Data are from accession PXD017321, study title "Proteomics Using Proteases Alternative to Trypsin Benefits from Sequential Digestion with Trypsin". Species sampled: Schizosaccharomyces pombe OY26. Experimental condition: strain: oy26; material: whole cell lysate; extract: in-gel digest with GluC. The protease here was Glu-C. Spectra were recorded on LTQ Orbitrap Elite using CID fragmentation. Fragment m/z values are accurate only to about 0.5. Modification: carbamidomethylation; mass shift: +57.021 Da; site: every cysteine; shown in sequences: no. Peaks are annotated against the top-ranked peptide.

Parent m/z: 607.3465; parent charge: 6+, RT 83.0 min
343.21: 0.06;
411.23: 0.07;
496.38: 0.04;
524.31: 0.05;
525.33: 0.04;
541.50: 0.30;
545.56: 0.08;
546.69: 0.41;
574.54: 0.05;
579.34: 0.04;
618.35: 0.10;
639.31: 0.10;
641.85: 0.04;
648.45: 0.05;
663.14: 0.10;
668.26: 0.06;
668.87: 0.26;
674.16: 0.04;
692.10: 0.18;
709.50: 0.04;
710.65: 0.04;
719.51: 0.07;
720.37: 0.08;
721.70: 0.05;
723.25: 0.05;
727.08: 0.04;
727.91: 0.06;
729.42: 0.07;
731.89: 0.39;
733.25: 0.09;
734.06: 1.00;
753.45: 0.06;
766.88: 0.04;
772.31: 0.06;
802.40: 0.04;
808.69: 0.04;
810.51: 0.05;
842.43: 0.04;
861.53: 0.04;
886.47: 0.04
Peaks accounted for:
411.23 b4
618.35 y5
663.14 y12++
692.10 b20+++
709.50 b7
731.89 b14++
802.40 y7
Call: NAPKNALPAERIADQKAVDAKLLPAIKAIPNMKE
How sure: 0.90
Mods: none
Formula: C161H276N46O47S
Theoretical neutral mass: 3638.0342 Da
Error: +0.3 ppm
Intensity explained: 21%
Backbone bonds with an ion: 7 of 33
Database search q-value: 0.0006
Precursor neutral mass: 3638.035 Da